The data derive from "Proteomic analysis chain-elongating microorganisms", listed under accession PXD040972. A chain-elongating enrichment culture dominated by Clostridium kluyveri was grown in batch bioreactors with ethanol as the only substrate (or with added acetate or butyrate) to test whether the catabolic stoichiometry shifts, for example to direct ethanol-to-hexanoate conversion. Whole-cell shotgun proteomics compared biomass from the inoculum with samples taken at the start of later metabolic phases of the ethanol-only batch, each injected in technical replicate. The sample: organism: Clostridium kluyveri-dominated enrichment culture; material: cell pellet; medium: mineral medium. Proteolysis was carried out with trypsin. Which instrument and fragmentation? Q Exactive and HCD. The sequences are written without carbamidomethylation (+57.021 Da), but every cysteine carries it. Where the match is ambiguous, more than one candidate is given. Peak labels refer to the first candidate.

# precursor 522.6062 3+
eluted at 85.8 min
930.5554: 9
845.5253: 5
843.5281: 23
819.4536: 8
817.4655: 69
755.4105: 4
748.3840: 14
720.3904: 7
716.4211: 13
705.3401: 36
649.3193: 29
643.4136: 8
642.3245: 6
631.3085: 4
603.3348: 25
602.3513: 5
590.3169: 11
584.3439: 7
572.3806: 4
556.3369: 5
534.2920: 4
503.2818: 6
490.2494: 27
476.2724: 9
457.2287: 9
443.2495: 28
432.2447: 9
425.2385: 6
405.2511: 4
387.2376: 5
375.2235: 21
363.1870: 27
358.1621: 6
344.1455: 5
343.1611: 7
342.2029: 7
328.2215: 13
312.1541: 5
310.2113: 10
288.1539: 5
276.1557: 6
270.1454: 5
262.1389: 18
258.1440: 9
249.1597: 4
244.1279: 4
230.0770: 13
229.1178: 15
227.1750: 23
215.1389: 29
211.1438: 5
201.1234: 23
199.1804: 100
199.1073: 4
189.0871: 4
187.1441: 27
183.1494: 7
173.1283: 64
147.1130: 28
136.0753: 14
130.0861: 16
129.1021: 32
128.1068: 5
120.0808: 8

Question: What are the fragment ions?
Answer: y1 = 147.1130; y2 = 276.1557; y3 = 363.1870; y4 = 476.2724; y5 = 590.3169; y6 = 705.3401; b3 = 405.2511; b4 = 534.2920; b5 = 649.3193; b6 = 748.3840; y1-H2O = 129.1021; y1-NH3 = 130.0861; y2-H2O = 258.1440; b3-H2O = 387.2376; b5-H2O = 631.3085; a6 = 720.3904; internal LDN = 343.1611; internal EDV = 344.1455; internal LED = 358.1621; internal LEDV = 457.2287; imm. Y = 136.0753

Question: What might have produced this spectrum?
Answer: KYLEDVLDNISEK [high, 99%]
Apparently also in the isolation window: IITLIDIDK (2+, m/z 522.32): b2 = 227.1750; y2 = 262.1389; b3 = 328.2215; y3 = 375.2235; y4 = 490.2494; y5 = 603.3348; y6 = 716.4211; y7 = 817.4655; y8 = 930.5554